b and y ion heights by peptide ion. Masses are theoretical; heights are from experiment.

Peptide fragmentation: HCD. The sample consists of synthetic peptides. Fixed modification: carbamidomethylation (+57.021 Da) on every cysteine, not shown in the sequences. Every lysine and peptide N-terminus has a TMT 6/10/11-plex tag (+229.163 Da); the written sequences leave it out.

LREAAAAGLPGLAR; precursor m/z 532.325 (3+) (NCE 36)
175.1190/35 = y1
246.1561/3 = y2
250.1813/7 = b2^2
257.1608/43 = y5^2
313.7029/1 = y6^2
314.7026/8 = b3^2
342.2136/3 = y7^2
343.2543/2 = b1
350.2212/6 = b4^2
359.2401/3 = y3
377.7321/3 = y8^2
385.7397/8 = b5^2
413.2507/2 = y9^2
416.2616/17 = y4
421.2583/16 = b6^2
456.7769/14 = b7^2
485.2876/59 = b8^2
499.3554/1 = b2
513.3143/100 = y5
541.8296/52 = b9^2
590.3560/2 = b10^2
618.8668/35 = b11^2
626.3984/4 = y6
626.8597/1 = y13^2
675.4088/7 = b12^2
683.4199/23 = y7
699.4351/1 = b4
710.9273/6 = b13^2
754.4570/15 = y8
770.4722/2 = b5
825.4941/9 = y9
841.5093/3 = b6
896.5312/4 = y10
912.5464/2 = b7
967.5684/4 = y11
969.5679/17 = b8
1082.6520/7 = b9
1096.6110/2 = y12

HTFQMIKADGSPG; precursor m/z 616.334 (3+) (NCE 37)
173.0921/100 = y2
234.6420/2 = b2^2
260.1241/5 = y3
308.1762/4 = b3^2
367.2291/17 = b1
372.2055/42 = b4^2
437.7258/7 = b5^2
468.2768/15 = b2
615.3452/22 = b3
672.8967/20 = b7^2
708.4153/7 = b8^2
743.4038/15 = b4
765.9288/20 = b9^2
794.4395/15 = b10^2
837.9555/12 = b11^2
860.4675/7 = y7
874.4443/9 = b5
973.5516/3 = y8
987.5283/4 = b6
1104.5920/1 = y9

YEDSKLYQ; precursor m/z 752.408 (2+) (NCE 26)
147.0764/3 = y1
310.1397/3 = y2
393.2336/14 = b1
522.2761/12 = b2
541.3001/18 = b5^2
597.8422/48 = b6^2
637.3031/64 = b3
679.3738/100 = b7^2
724.3351/3 = b4
780.4817/4 = y4
867.5137/46 = y5
982.5406/7 = y6
1081.5930/2 = b5
1111.5833/9 = y7
1194.6770/2 = b6
1357.7404/2 = b7

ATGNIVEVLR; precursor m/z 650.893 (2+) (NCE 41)
175.1190/94 = y1
288.2030/12 = y2
301.2073/31 = b1
387.2714/39 = y3
402.2550/11 = b2
459.2765/11 = b3
516.3140/7 = y4
573.3194/92 = b4
615.3824/11 = y5
686.4034/100 = b5
728.4665/6 = y6
785.4719/38 = b6
842.5094/5 = y7
899.5309/17 = y8
914.5145/72 = b7
1000.5786/27 = y9
1013.5829/15 = b8

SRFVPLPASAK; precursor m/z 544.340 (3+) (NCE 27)
351.7210/93 = y5^2
360.2237/11 = b4^2
376.2757/10 = y1
408.7501/16 = b5^2
447.3128/18 = y2
465.2921/100 = b6^2
513.8185/22 = b7^2
534.3448/51 = y3
549.3371/39 = b8^2
592.8531/19 = b9^2
605.3820/21 = y4
628.3716/4 = b10^2
702.4348/74 = y5
815.5188/5 = y6
912.5716/11 = y7
929.5770/29 = b6

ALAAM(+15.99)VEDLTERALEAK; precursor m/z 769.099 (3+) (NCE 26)
301.2073/20 = b1
376.2757/20 = y1
414.2914/12 = b2
447.3128/35 = y2
458.7925/21 = y6^2
485.3285/8 = b3
556.3656/4 = b4
573.8376/3 = y8^2
576.3555/9 = y3
630.3797/100 = y9^2
687.8931/27 = y10^2
689.4395/7 = y4
703.4010/5 = b5
752.4144/4 = y11^2
760.4766/12 = y5
773.4108/12 = b12^2
801.9487/4 = y12^2
802.4694/6 = b6
865.4714/6 = b14^2
875.4664/6 = y13^2
910.9849/11 = y14^2
929.9927/41 = b15^2
931.5120/15 = b7
946.5035/15 = y15^2
965.5113/4 = b16^2
1003.0455/15 = y16^2
1046.5389/34 = b8
1389.7133/4 = b11

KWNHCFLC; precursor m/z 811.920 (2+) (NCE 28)
179.0485/9 = y1
292.1326/5 = y2
439.2010/2 = y3
512.8083/18 = b4^2
587.4281/7 = b1
592.8236/48 = b5^2
599.2316/4 = y4
666.3578/74 = b6^2
722.8998/100 = b7^2
736.2905/6 = y5
773.5074/3 = b2
850.3334/1 = y6
887.5504/8 = b3
1024.6093/5 = b4
1036.4127/2 = y7
1184.6399/2 = b5

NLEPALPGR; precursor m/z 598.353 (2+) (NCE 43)
175.1190/73 = y1
232.1404/5 = y2
329.1932/68 = y3
344.2131/100 = b1
442.2773/10 = y4
457.2972/45 = b2
513.3143/4 = y5
586.3398/76 = b3
610.3671/73 = y6
683.3926/13 = b4
739.4097/5 = y7
754.4297/32 = b5
852.4938/6 = y8
867.5137/6 = b6

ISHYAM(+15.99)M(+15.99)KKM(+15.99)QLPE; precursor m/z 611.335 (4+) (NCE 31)
148.0604/14 = y1
245.1132/100 = y2
284.1762/21 = b3^2
365.7079/29 = b4^2
401.2265/29 = b5^2
430.2863/7 = b2
474.7442/7 = b6^2
567.3452/50 = b3
695.7136/14 = b11^3
733.4083/50 = b12^3
821.4426/7 = y9^2
856.9611/7 = y10^2

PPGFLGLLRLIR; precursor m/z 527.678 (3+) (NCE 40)
175.1190/88 = y1
279.1977/1 = y4^2
288.2030/8 = y2
327.2230/9 = b1
335.7398/5 = y5^2
392.2818/3 = y6^2
401.2871/21 = y3
420.7925/3 = y7^2
424.2757/2 = b2
477.3346/3 = y8^2
481.2972/71 = b3
550.8688/2 = y9^2
579.3795/7 = y10^2
590.8738/31 = b9^2
627.9059/61 = y11^2
628.3656/100 = b4
647.4158/11 = b10^2
670.4722/4 = y5
703.9579/25 = b11^2
741.4497/11 = b5
798.4711/39 = b6
840.5778/10 = y7
911.5552/12 = b7
953.6619/7 = y8
1024.6393/3 = b8
1100.7302/7 = y9
1157.7517/6 = y10
1254.8044/40 = y11

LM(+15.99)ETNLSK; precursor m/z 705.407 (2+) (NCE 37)
343.2543/100 = b1
376.2757/67 = y1
463.3078/78 = y2
490.2897/11 = b2
576.3918/33 = y3
690.4348/56 = y4
791.4824/56 = y5
834.4229/11 = b5
920.5250/33 = y6

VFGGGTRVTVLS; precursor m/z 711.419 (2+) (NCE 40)
219.1339/14 = y2
329.2386/99 = b1
452.7637/43 = b7^2
476.3070/28 = b2
502.2979/4 = b8^2
533.3285/19 = b3
552.8218/35 = b9^2
590.3500/25 = b4
602.3560/28 = b10^2
647.3714/41 = b5
658.8980/24 = b11^2
674.4196/7 = y6
748.4191/30 = b6
775.4672/6 = y7
832.4887/5 = y8
889.5101/10 = y9
904.5202/5 = b7
946.5316/43 = y10
1093.6000/100 = y11
1203.7047/13 = b10